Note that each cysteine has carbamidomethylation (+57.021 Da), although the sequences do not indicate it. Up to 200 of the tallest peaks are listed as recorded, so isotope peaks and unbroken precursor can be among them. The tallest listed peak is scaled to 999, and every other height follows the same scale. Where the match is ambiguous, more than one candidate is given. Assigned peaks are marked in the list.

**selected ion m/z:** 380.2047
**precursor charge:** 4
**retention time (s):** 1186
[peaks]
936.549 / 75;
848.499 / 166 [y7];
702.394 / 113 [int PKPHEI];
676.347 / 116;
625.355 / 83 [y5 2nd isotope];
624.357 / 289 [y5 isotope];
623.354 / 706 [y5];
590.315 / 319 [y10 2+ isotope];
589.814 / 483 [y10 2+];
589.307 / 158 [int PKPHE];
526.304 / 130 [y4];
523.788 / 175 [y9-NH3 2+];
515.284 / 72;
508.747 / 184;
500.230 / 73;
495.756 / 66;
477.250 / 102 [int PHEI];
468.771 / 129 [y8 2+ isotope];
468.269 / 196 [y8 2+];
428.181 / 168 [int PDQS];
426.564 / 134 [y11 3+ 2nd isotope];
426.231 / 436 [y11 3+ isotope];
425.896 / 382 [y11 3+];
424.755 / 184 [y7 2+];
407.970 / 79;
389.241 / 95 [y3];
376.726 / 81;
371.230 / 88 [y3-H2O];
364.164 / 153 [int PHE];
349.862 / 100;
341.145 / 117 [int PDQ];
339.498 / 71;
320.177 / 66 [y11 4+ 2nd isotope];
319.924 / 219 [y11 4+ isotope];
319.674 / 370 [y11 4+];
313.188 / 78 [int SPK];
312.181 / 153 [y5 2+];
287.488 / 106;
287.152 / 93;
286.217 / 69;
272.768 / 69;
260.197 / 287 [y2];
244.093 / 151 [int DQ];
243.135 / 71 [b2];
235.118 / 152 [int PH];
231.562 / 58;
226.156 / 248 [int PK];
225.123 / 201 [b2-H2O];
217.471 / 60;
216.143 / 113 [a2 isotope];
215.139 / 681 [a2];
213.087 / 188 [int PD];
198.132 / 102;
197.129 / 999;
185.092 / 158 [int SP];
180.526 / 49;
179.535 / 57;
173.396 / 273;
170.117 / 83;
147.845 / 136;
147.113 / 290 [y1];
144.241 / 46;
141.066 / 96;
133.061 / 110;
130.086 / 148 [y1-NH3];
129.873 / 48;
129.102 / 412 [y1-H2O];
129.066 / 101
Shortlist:
- ELPDQSPKPHEIK 0.99
Modifications: none
Theoretical neutral mass: 1516.7886 Da
Backbone bonds with an ion: 9 of 12
Species: Ferrimicrobium acidiphilum
Observed mass: 1516.790 Da
Order not shown by the fragments: E1-L2, D4-Q5, P7-K8

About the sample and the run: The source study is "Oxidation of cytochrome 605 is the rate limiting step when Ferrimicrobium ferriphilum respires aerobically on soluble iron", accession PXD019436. The sample originates from Ferrimicrobium acidiphilum DSM 19497. The sample: run type: fraction series; strain: DSM 19497; material: cells; fraction: basic reverse phase fraction 04. Protein digestion was performed with trypsin. MS instrument: Orbitrap Fusion | fragmentation: HCD.